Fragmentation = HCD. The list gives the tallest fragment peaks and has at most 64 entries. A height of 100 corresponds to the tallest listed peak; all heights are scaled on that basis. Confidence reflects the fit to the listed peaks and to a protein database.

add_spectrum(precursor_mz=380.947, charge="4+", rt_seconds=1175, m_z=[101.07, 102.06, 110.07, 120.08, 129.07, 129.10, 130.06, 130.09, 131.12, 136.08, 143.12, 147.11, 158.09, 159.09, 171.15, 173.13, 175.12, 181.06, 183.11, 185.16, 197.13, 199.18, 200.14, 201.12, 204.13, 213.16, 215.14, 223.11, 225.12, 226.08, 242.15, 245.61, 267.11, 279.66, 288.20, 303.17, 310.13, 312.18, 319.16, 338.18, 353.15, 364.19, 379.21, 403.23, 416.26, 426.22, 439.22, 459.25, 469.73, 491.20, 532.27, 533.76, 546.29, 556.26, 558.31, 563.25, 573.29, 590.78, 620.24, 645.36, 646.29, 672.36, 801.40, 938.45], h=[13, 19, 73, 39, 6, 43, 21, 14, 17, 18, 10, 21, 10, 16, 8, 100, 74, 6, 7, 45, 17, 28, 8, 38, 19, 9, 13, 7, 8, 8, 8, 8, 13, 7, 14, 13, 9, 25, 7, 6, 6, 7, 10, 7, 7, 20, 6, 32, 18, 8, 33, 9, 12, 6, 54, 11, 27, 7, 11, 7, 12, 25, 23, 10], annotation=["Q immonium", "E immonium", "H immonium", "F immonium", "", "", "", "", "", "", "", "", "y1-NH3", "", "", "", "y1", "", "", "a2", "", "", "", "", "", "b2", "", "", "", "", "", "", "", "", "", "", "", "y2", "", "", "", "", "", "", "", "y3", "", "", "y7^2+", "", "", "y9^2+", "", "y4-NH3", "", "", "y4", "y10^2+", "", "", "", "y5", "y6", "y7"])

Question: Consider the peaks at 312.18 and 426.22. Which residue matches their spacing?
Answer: The observed gap, 114.04, agrees with the residue mass of asparagine (N), 114.04.

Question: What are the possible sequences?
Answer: VLQNGAHEVFNHR
Confidence: 99%